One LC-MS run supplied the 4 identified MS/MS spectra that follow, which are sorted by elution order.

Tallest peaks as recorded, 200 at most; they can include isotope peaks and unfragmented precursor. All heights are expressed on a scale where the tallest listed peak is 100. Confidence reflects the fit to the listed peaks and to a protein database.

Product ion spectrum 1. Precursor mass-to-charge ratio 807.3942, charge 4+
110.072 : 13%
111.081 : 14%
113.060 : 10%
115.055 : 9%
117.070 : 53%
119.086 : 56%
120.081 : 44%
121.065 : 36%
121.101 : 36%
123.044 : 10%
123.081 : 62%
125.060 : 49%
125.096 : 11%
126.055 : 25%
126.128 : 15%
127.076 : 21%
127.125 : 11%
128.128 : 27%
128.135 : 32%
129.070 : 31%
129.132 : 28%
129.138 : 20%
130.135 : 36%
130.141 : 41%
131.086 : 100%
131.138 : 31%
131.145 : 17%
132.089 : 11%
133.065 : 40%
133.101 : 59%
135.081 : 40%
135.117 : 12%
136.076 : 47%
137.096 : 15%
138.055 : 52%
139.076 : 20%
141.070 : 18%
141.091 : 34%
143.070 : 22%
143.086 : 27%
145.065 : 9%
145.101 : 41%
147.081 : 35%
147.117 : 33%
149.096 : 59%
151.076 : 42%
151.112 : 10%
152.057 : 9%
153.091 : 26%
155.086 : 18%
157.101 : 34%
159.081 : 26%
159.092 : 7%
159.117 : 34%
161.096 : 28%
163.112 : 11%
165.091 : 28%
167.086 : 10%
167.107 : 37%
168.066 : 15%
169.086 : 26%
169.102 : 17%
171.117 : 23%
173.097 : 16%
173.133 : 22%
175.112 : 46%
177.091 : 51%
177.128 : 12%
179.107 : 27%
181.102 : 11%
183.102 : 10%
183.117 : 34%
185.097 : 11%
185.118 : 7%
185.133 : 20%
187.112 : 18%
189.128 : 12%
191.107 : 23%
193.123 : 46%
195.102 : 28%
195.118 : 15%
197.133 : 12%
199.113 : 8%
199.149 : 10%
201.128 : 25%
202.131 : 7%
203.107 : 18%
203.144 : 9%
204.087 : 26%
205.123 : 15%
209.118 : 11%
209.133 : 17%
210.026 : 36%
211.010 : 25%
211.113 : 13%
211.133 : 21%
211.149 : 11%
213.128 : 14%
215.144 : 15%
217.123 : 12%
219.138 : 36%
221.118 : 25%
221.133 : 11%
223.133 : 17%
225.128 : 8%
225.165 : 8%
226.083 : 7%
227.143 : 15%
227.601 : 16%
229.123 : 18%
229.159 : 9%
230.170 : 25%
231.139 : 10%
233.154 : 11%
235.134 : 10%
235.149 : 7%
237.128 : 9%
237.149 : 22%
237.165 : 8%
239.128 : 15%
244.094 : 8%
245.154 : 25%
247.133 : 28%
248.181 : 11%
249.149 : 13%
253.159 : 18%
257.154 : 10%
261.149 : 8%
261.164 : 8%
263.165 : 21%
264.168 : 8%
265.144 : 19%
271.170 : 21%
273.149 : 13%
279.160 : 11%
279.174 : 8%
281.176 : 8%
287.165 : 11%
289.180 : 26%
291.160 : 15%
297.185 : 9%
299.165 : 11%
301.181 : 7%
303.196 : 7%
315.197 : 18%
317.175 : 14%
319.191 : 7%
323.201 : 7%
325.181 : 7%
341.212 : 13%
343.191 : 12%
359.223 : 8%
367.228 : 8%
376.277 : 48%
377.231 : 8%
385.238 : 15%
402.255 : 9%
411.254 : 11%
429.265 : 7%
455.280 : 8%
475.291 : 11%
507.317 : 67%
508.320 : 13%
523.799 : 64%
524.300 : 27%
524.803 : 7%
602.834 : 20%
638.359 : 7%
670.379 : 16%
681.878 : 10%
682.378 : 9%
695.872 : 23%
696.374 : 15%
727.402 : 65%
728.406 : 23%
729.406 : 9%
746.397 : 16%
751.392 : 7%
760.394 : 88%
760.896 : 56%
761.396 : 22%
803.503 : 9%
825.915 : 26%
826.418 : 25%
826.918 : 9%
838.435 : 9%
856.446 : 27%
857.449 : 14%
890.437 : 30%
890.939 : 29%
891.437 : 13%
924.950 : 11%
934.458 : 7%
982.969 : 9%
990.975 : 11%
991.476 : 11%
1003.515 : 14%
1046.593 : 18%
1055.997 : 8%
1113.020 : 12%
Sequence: [TMT6plex]-TK[TMT6plex]DQN[Deamidated]GTWEMESNENFEGYMK[TMT6plex]
Posterior probability: 90%
Other possibilities: [TMT6plex]-TK[TMT6plex]DQ[Deamidated]NGTWEMESNENFEGYMK[TMT6plex] [10%]
Positional isomers that this scan does not fully resolve.
Fragment ions for the leading candidate: 760.394 b9²⁺, 507.317 y2, 727.402 y4, 523.799 b5²⁺, 760.896 b9²⁺ iso1, 376.277 y1, 136.076 Imm-Y, 120.081 Imm-F, 130.141 reporter ion, 130.135 reporter ion, 128.135 reporter ion, 131.138 reporter ion, 890.437 b11²⁺, 890.939 b11²⁺ iso1, 129.132 reporter ion, 856.446 y5, 128.128 reporter ion, 524.300 b5²⁺ iso1, 825.915 b10²⁺, 826.418 b10²⁺ iso1, 230.170 intact tag, 728.406 y4 iso1, 695.872 b8²⁺, 761.396 b9²⁺ iso2, 129.138 reporter ion, 602.834 b7²⁺, 1046.593 b5, 131.145 reporter ion, 670.379 y3, 126.128 reporter ion, 696.374 b8²⁺ iso1, 1003.515 y6, 857.449 y5 iso1, 508.320 y2 iso1, 891.437 b11²⁺ iso2, 990.975 b13²⁺, 127.125 reporter ion, 924.950 b12-H2O²⁺, 991.476 b13²⁺ iso1, 402.255 b3²⁺, 729.406 y4 iso2, 803.503 b3, 838.435 y5-H2O, 826.918 b10²⁺ iso2, 751.392 b9-H2O²⁺, 159.092 Imm-W, 524.803 b5²⁺ iso2

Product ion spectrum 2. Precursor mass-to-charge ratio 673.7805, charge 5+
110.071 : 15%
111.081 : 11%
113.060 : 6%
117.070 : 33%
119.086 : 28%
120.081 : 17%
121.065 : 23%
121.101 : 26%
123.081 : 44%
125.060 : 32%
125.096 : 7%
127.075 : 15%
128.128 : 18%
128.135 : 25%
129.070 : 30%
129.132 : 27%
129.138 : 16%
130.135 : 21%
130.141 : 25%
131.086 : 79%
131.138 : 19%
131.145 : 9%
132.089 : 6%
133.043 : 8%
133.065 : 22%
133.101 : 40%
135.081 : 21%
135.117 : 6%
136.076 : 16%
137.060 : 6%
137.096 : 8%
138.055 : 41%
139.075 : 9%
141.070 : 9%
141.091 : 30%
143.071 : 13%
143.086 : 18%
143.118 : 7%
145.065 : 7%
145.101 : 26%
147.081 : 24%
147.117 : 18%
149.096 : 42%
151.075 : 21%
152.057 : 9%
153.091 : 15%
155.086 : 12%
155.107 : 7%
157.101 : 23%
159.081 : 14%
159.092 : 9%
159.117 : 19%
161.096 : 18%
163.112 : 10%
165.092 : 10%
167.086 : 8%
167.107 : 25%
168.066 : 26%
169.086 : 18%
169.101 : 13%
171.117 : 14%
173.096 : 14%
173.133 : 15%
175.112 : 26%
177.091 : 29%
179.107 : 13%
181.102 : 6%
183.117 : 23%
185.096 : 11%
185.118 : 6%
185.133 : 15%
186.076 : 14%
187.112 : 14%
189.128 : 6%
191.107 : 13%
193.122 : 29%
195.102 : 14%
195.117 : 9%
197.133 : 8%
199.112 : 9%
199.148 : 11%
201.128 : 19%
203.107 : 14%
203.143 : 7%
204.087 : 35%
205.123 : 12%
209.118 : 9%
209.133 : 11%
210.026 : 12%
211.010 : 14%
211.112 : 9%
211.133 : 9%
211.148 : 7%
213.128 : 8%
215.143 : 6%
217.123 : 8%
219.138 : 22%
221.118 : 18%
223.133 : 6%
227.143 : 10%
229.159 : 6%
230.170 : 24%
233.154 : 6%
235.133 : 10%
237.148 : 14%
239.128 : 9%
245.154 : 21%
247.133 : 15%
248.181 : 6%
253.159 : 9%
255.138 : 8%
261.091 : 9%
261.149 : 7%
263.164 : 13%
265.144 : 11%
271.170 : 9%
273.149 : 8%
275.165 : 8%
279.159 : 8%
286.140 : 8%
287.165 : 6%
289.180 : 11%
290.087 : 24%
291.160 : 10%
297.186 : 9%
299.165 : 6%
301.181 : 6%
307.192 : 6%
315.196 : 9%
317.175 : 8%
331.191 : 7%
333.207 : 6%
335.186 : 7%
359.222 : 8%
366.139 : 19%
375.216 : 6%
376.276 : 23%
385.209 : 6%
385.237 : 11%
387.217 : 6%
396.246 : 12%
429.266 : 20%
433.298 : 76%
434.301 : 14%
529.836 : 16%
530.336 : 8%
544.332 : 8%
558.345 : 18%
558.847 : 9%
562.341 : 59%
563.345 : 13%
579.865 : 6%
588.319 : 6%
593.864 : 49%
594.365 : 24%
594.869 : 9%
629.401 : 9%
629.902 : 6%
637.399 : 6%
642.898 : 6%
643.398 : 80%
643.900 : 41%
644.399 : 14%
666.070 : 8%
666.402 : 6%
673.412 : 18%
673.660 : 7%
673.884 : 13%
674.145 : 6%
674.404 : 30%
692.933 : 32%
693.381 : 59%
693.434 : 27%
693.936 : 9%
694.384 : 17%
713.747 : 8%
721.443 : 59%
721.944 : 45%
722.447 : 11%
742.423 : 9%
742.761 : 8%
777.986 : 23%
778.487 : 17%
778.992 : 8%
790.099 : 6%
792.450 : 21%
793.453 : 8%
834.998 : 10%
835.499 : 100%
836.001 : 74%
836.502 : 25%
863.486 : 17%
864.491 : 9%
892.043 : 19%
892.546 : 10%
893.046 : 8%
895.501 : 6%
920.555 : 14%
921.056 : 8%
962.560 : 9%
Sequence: [TMT6plex]-ASEAIK[TMT6plex]GAVVGIDLGTTNSC[Carbamidomethyl]VAVMEGK[TMT6plex]
Posterior probability: 99%
Fragment ions: 835.499 b13²⁺, 643.398 b9²⁺, 433.298 y2, 836.001 b13²⁺ iso1, 562.341 y3, 721.443 b11²⁺, 693.381 y4, 593.864 b8²⁺, 721.944 b11²⁺ iso1, 643.900 b9²⁺ iso1, 692.933 b10²⁺, 129.132 reporter ion, 693.434 b10²⁺ iso1, 836.502 b13²⁺ iso2, 130.141 reporter ion, 128.135 reporter ion, 230.170 intact tag, 594.365 b8²⁺ iso1, 777.986 b12²⁺, 376.276 y1, 130.135 reporter ion, 792.450 y5, 131.138 reporter ion, 892.043 b14²⁺, 558.345 b7²⁺, 128.128 reporter ion, 863.486 y6, 778.487 b12²⁺ iso1, 694.384 y4 iso1, 129.138 reporter ion, 529.836 b6²⁺, 434.301 y2 iso1, 920.555 b15²⁺, 644.399 b9²⁺ iso2, 563.345 y3 iso1, 722.447 b11²⁺ iso2, 892.546 b14²⁺ iso1, 594.869 b8²⁺ iso2, 962.560 y7, 864.491 y6 iso1, 693.936 b10²⁺ iso2, 131.145 reporter ion, 558.847 b7²⁺ iso1, 893.046 b14²⁺ iso2, 921.056 b15²⁺ iso1, 530.336 b6²⁺ iso1, 286.140 int(GID), 133.043 Imm-C(cam), 544.332 y3-H2O, 778.992 b12²⁺ iso2, 793.453 y5 iso1, 385.209 int(VGID), 588.319 b4

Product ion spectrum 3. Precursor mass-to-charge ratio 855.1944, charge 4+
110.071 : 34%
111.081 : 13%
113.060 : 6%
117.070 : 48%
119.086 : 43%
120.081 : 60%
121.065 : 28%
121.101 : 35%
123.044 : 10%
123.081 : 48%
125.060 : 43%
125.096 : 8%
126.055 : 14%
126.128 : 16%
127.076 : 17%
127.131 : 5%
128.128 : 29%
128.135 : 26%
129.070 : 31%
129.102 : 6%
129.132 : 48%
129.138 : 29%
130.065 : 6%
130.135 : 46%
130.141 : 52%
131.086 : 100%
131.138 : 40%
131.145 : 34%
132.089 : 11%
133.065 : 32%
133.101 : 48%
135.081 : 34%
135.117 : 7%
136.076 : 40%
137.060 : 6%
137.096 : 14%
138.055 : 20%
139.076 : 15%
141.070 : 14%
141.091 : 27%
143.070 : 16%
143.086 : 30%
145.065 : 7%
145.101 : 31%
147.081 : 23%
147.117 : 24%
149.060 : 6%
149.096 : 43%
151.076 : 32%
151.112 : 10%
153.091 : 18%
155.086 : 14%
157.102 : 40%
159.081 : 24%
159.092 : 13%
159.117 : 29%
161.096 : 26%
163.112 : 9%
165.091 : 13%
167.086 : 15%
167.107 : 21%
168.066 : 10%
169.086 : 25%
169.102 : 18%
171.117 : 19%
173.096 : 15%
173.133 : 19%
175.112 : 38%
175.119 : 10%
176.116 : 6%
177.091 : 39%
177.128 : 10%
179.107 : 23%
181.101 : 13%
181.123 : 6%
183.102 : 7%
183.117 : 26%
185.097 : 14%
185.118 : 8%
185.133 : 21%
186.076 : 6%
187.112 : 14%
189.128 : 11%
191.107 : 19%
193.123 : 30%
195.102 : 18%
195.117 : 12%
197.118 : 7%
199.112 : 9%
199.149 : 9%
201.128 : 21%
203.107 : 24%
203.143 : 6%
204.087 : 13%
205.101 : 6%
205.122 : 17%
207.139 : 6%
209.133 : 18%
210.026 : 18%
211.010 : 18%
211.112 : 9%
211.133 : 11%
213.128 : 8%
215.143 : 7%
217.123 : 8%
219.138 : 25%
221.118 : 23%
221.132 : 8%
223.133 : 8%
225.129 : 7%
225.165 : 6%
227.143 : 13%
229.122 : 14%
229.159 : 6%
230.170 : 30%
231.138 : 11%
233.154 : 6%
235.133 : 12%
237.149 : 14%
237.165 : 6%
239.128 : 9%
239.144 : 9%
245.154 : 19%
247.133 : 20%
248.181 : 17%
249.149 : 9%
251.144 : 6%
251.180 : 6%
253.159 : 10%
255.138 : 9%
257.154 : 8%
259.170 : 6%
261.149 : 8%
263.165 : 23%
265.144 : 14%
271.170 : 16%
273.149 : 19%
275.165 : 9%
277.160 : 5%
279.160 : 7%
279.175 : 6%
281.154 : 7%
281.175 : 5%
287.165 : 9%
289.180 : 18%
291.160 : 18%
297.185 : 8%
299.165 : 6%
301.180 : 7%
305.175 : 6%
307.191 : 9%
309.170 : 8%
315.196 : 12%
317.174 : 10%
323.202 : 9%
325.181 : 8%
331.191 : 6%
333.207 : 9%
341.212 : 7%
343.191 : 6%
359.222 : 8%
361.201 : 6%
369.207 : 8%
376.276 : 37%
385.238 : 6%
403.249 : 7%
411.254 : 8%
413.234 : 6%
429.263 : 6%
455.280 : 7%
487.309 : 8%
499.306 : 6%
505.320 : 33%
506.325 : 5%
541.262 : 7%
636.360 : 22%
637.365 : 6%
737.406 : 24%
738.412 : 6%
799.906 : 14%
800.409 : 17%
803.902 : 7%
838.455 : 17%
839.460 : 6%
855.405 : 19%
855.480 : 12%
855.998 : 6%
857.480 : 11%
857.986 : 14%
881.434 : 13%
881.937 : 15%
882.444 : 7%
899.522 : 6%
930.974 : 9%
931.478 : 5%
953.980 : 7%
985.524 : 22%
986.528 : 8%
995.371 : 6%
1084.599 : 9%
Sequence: DPTNIK[TMT6plex]WGEAGAEYVVESTGVFTTMEK[TMT6plex]
Posterior probability: 90%
Fragment ions: 120.081 Imm-F, 130.141 reporter ion, 129.132 reporter ion, 130.135 reporter ion, 131.138 reporter ion, 136.076 Imm-Y, 376.276 y1, 131.145 reporter ion, 505.320 y2, 230.170 intact tag, 128.128 reporter ion, 129.138 reporter ion, 128.135 reporter ion, 737.406 y4, 636.360 y3, 985.524 y6, 838.455 y5, 800.409 b13²⁺ iso1, 126.128 reporter ion, 881.937 b14²⁺ iso1, 799.906 b13²⁺, 159.092 Imm-W, 881.434 b14²⁺, 1084.599 b7, 930.974 b15²⁺, 986.528 y6 iso1, 369.207 y4²⁺, 487.309 y2-H2O, 541.262 b5, 882.444 b14²⁺ iso2, 839.460 y5 iso1, 637.365 y3 iso1, 738.412 y4 iso1, 506.325 y2 iso1, 127.131 reporter ion, 931.478 b15²⁺ iso1

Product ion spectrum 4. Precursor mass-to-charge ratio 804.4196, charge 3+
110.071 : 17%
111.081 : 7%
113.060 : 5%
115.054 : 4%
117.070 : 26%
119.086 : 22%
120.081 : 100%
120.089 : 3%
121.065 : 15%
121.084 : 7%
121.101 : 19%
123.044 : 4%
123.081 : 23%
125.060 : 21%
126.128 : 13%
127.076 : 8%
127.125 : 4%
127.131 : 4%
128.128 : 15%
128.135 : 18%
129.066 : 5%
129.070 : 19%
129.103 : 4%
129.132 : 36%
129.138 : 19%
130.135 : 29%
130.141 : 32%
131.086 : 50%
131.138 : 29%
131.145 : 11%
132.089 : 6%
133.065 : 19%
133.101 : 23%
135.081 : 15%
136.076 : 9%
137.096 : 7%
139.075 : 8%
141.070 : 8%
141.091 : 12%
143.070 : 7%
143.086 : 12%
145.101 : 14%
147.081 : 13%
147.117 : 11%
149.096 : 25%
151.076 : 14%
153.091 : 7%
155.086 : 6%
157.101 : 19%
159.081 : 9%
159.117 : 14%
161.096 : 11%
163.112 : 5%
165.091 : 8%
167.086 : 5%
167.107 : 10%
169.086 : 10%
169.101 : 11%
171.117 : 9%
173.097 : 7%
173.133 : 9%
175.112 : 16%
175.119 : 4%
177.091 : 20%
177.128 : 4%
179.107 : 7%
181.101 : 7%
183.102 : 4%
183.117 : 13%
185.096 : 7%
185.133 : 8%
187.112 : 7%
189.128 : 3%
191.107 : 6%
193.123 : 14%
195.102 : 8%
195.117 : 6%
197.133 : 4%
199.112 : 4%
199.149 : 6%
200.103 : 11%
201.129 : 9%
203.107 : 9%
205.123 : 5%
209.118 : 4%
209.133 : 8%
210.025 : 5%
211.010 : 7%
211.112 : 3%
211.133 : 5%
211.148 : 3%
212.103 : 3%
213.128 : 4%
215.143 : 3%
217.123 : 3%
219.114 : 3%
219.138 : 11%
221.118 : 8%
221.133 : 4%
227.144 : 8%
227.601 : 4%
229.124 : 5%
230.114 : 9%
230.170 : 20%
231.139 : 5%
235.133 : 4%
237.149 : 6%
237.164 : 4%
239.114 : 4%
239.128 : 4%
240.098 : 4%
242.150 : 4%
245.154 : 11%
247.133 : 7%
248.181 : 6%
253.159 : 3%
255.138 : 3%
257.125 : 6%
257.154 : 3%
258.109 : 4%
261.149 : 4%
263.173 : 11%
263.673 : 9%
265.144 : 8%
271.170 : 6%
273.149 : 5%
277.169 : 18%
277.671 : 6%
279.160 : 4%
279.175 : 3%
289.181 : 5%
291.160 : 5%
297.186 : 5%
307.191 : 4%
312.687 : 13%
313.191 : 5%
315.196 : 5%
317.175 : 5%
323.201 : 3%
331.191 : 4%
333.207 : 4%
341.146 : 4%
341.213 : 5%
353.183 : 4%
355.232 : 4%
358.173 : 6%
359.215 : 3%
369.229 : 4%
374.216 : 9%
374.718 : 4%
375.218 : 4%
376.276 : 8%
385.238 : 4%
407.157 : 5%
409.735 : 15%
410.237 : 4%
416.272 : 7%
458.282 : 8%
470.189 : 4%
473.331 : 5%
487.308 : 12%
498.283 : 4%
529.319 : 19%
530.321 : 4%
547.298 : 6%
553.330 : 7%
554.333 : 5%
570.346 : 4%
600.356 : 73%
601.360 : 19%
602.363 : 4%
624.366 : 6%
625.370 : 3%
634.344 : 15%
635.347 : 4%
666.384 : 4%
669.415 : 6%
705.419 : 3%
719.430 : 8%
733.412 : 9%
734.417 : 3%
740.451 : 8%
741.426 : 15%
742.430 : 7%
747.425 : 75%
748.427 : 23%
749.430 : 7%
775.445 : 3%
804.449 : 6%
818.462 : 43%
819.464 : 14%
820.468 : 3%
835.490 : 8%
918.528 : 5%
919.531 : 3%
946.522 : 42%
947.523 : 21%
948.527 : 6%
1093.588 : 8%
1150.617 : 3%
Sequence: [TMT6plex]-EVAAFAQFGSDLDAATQQLLS
Posterior probability: 90%
Fragment ions: 120.081 Imm-F, 747.425 b5, 600.356 b4, 818.462 b6, 946.522 b7, 129.132 reporter ion, 130.141 reporter ion, 131.138 reporter ion, 130.135 reporter ion, 748.427 b5 iso1, 947.523 b7 iso1, 230.170 intact tag, 601.360 b4 iso1, 529.319 b3, 129.138 reporter ion, 128.135 reporter ion, 128.128 reporter ion, 819.464 b6 iso1, 126.128 reporter ion, 131.145 reporter ion, 719.430 a5, 458.282 b2, 1093.588 b8, 121.084 Imm-F iso1, 749.430 b5 iso2, 358.173 int(TQQ), 948.527 b7 iso2, 407.157 int(FGSD), 918.528 a7, 127.125 reporter ion, 530.321 b3 iso1, 258.109 int(DAA), 127.131 reporter ion, 242.150 int(VAA), 355.232 int(QLL), 602.363 b4 iso2, 820.468 b6 iso2, 919.531 a7 iso1, 359.215 b1, 1150.617 b9

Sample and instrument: Sample organism: Mus musculus. Proteolysis: trypsin. MS instrument: Orbitrap Exploris 240 | fragmentation: HCD.